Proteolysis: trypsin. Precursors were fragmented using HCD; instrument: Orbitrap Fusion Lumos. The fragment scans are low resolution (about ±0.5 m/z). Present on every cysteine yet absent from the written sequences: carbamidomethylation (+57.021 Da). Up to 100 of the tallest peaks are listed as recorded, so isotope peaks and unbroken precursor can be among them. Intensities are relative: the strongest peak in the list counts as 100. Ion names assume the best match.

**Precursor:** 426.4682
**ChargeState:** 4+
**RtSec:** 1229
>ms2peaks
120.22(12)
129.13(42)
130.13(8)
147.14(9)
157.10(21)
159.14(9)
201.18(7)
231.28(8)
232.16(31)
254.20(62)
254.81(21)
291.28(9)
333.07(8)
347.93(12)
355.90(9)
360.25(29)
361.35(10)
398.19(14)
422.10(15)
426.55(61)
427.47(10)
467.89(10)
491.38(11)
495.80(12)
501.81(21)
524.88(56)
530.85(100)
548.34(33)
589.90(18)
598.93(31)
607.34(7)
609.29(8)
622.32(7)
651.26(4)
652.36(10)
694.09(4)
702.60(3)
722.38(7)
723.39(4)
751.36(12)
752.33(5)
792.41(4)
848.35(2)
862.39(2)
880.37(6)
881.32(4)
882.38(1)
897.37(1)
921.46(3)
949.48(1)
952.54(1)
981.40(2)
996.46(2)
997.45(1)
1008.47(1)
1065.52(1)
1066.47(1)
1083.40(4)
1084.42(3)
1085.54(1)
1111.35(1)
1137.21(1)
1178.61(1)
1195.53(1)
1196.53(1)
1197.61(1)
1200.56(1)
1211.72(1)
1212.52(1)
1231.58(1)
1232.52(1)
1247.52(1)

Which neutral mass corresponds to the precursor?
Multiplying (m/z − 1.00728) by 4 gives a neutral mass of 1701.844 Da.

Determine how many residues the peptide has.
Residues: 14.

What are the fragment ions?
120.22: immonium F
157.10: y1-H2O
201.18: b2
232.16: y2
254.20: y4++
360.25: y3
361.35: y3 M+1
422.10: precursor-H2O++++
467.89: b8-H2O++
491.38: y8++ or b12+++
495.80: y12-H2O+++
501.81: y12+++
530.85: y13+++
589.90: b10-H2O++
598.93: b10++
622.32: y5
702.60: y11++
722.38: b6
723.39: b6 M+1
751.36: y6
752.33: y6 M+1
880.37: y7
881.32: y7 M+1
952.54: b8
1196.53: b10

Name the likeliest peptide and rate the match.
LSVREHTEEDFKGR [near certain, 99%]